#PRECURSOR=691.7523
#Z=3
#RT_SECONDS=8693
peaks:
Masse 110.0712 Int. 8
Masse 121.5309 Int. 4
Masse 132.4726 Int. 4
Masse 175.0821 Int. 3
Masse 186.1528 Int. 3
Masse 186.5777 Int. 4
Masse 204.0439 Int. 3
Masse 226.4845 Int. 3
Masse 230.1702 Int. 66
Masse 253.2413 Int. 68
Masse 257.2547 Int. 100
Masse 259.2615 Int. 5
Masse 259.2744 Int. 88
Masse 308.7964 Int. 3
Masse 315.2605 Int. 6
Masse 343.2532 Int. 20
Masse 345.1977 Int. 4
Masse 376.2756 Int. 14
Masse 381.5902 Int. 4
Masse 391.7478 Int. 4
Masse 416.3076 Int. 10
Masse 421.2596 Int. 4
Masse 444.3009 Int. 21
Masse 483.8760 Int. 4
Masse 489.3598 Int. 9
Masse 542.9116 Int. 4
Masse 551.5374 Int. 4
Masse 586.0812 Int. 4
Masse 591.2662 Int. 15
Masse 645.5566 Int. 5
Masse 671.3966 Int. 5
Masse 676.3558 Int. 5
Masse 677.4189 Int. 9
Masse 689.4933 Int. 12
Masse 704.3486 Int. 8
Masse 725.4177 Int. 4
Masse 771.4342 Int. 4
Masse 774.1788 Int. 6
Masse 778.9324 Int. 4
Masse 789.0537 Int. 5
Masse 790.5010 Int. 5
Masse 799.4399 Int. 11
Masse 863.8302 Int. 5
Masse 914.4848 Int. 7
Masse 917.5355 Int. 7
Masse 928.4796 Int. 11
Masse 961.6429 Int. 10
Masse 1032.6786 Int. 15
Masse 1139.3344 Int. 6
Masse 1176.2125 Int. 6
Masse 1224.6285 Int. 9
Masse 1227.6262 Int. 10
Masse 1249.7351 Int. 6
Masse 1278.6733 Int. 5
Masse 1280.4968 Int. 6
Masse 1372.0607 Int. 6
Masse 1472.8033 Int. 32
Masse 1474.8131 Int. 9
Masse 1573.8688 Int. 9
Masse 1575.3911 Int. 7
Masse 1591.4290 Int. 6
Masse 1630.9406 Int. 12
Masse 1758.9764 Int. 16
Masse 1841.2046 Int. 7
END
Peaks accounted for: 230.1702: intact tag, 315.2605: a1, 343.2532: b1, 376.2756: y1, 416.3076: a2, 444.3009: b2, 489.3598: y2, 799.4399: b5, 928.4796: b6, 961.6429: y4, 1032.6786: y5, 1227.6262: b9
Candidates: {"(tmt)-LTPEEEIADK(tmt)LK(tmt)": "secure"}
Modifications: a TMT 6/10/11-plex tag on the N-terminus, a TMT 6/10/11-plex tag on K10 and a TMT 6/10/11-plex tag on K12
Formula: C85[13C]12H164N17[15N]3O28
Theoretical neutral mass: 2072.2338 Da
Mass error: +0.6 ppm
Intensity explained: 26%
Backbone bonds with an ion: 9 of 11
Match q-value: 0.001
Source protein: Translation initiation factor 3 subunit J (MGAL_10B060697, A0A8B6BXP6)
Neutral mass: 2072.235 Da

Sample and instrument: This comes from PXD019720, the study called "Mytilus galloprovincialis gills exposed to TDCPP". Sample species: Mytilus galloprovincialis. Recorded for this sample: run type: fraction series; material: gills; mixed conditions: control, solvent control (acetone) and TDCPP 10 µg/L at 7 and 28 days; extract: high pH reversed-phase peptide fraction; fraction: fraction 4. Proteolytic enzyme: trypsin. These spectra were measured on LTQ Orbitrap Elite.